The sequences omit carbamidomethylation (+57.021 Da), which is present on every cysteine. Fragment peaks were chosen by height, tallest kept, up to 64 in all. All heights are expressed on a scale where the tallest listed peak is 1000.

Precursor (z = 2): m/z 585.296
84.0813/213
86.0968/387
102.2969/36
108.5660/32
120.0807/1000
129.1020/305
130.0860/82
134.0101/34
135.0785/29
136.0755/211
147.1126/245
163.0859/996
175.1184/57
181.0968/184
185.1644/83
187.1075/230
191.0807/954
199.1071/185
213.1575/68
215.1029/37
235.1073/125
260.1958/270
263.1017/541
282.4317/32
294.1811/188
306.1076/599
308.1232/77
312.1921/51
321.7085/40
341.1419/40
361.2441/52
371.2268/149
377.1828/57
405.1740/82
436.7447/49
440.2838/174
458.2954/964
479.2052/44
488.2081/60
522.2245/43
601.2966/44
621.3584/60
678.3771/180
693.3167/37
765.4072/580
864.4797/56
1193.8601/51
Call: (carb)-FDVSGYPTLK 0.50; else (carb)-FDVSGYPTIK 0.50
I/L variants: identical fragment masses.
Precursor neutral mass: 1168.577 Da
Fragment annotation (first sequence): {"immonium K-NH3": 84.0813, "immonium L/I": 86.0968, "immonium F": 120.0807, "y1-H2O": 129.1020, "y1-NH3": 130.0860, "immonium Y": 136.0755, "y1": 147.1126, "a1": 163.0859, "int PT-H2O": 181.0968, "int VS": 187.1075, "b1": 191.0807, "int PT": 199.1071, "int DV": 215.1029, "y2": 260.1958, "int PTL-H2O": 294.1811, "b2": 306.1076, "int SGY": 308.1232, "int PTL": 312.1921, "y3": 361.2441, "a3": 377.1828, "b3": 405.1740, "y4-H2O": 440.2838, "y4": 458.2954, "y5": 621.3584, "y6": 678.3771, "y7": 765.4072, "y8": 864.4797}

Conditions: The sample originates from Homo sapiens. The sample: material: lung tissue; clinical group: lung squamous cell carcinoma tumor; method: label-free LC-MS/MS, Q Exactive, basic reversed-phase fractionation; fraction: bRPLC fraction 07. Enzyme used for proteolysis: trypsin. Precursors were fragmented using HCD.